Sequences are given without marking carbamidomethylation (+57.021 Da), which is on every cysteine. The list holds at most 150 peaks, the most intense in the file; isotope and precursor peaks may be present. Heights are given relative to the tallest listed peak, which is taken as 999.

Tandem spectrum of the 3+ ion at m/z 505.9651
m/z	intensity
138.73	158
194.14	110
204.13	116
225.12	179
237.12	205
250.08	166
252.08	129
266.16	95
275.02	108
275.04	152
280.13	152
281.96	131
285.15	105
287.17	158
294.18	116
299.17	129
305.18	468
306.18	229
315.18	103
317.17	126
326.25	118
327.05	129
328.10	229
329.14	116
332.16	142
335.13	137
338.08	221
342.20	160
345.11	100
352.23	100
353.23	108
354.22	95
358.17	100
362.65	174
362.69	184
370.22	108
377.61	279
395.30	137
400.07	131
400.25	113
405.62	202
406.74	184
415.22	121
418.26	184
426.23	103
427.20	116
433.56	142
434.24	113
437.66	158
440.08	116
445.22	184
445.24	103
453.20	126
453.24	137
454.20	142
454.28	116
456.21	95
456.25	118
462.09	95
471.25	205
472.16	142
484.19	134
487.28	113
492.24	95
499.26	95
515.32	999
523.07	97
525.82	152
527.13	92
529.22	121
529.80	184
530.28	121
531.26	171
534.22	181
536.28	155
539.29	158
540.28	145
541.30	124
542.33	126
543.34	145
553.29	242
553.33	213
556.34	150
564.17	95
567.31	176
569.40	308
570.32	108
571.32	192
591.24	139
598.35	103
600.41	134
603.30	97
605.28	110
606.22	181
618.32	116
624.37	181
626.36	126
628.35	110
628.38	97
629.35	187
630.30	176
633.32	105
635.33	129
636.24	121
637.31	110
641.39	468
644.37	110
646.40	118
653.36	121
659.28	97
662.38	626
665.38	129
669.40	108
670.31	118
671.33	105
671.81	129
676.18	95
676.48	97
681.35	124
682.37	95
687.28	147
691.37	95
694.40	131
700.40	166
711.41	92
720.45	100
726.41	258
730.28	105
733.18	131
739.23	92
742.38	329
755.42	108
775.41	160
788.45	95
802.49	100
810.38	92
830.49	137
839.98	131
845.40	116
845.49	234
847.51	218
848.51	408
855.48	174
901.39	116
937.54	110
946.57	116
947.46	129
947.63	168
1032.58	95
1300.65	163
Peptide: KLQAEVGKFPLTGK (99%)
Modified residues: none
Precursor mass error: -5.7 ppm
Bonds covered: 9 of 13
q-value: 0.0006
Precursor neutral mass: 1514.873 Da
Residues the ladder does not order: L2-E5, G13-K14
Assignments: y5 = 515.32; y6 = 662.38; y3 = 305.18; a6 = 641.39; b7 = 726.41; b5-NH3 = 553.29; y8 = 847.51; y12-NH3++ = 629.35; y4 = 418.26; y10-NH3++ = 529.80; y3-H2O = 287.17; y8-NH3 = 830.49; y13++ = 694.40; a5 = 542.33; b10-NH3++ = 541.30; y2 = 204.13; QAE internal = 329.14; y9 = 946.57; y4-H2O = 400.25; y6-H2O = 644.37; b5 = 570.32; b6 = 669.40; b3-H2O = 352.23

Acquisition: The sample was digested using trypsin. What were the spectra measured on? timsTOF Pro.